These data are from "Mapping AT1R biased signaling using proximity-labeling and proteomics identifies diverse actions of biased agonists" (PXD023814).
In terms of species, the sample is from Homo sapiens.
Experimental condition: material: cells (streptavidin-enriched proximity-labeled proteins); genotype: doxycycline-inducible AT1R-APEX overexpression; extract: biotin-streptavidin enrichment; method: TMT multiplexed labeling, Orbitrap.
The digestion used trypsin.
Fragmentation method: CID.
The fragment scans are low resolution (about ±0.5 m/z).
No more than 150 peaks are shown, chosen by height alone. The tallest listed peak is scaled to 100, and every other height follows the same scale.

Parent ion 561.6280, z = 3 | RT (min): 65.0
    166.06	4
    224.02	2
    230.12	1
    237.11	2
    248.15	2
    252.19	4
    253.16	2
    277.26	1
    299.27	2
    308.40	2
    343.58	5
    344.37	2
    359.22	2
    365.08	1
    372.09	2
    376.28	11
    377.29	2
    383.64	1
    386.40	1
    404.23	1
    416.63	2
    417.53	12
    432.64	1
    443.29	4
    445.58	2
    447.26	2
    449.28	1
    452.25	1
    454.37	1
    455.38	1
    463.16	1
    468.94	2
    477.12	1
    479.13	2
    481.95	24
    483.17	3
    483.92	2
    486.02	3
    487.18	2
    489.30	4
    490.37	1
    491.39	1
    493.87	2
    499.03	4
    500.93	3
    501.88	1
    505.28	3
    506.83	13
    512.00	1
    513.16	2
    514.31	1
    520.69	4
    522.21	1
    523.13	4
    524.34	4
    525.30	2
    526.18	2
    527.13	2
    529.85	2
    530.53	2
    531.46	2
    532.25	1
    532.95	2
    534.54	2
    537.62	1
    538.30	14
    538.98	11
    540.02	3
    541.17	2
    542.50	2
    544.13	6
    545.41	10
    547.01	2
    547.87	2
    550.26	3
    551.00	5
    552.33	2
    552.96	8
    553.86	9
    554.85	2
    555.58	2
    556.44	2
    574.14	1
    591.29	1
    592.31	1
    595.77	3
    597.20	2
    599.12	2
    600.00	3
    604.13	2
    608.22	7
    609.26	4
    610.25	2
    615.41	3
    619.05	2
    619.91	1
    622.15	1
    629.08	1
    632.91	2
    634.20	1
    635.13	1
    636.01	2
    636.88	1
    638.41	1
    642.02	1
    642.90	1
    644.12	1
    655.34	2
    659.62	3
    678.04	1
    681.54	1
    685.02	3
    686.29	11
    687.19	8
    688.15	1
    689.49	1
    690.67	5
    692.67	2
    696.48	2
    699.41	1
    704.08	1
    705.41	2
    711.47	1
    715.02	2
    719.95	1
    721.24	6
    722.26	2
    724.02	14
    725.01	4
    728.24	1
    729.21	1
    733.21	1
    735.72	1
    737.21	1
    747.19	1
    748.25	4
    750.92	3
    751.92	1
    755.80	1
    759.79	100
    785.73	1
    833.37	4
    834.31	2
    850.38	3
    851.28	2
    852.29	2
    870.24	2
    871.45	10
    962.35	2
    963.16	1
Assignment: [TMT6plex]-GLSQAFELDQQAF (confidence 0.85)
Modified residues: a TMT 6/10/11-plex tag on the N-terminus; Molecular formula: C73[13C]4H116N17[15N]O24; Calculated monoisotopic mass: 1681.8514 Da; Precursor error: +6.4 ppm; Protein match: Sorting nexin-18 (SNX18, Q96RF0); Order not fixed by the main ion series: G1-Q4, D9-Q11
What each peak is: y1 = 166.06, y2 = 237.11, b6^2+ = 417.53, b7^2+ = 481.95, b8^2+ = 538.30, y5 = 608.22, b4 = 615.41, b5 = 686.29, y6 = 721.24, y6 13C = 722.26, b11^2+ = 724.02, b12^2+ = 759.79, b6 = 833.37, b6 13C = 834.31, y7 = 850.38, y7 13C = 851.28, b7 = 962.35, b7 13C = 963.16